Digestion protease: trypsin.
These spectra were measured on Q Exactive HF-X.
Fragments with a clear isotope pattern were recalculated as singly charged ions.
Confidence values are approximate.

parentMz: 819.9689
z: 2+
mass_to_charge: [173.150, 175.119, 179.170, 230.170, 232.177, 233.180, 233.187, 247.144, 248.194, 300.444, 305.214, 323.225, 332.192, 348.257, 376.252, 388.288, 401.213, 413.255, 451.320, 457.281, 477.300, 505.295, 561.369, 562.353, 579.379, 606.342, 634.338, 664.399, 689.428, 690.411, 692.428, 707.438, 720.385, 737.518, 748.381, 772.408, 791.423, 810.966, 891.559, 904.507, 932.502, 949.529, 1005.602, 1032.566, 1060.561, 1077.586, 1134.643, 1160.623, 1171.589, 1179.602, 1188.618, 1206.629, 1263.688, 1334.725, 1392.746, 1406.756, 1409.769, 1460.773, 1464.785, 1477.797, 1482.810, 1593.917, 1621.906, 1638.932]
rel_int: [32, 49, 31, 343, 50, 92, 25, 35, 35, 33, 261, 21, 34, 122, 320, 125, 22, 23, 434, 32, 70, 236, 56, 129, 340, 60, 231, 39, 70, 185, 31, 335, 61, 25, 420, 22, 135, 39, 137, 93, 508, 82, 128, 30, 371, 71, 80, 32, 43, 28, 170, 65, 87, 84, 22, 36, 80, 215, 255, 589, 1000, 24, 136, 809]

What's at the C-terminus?
The residue is lysine (K).

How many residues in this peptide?
It contains 9 residues.

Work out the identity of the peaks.
intact tag 305.214
a1 348.257
b1 376.252
y1 451.320
a2 477.300
b2 505.295
y2-H2O 561.369
y2-NH3 562.353
y2 579.379
a3 606.342
b3 634.338
y3-H2O 689.428
y3-NH3 690.411
y3 707.438
a4 720.385
b4 748.381
p-H2O^2 810.966
y5 891.559
a6 904.507
b6 932.502
y6 1005.602
a7 1032.566
b7 1060.561
y7 1134.643
a8 1160.623
b8-NH3 1171.589
b8 1188.618
y8 1263.688
p 1638.932

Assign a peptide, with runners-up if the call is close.
[TMTpro]-AEENALQQK[TMTpro] (confidence 99%)

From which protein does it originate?
Desmoplakin (DSP, P15924), residues 1270 to 1278.

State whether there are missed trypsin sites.
None present.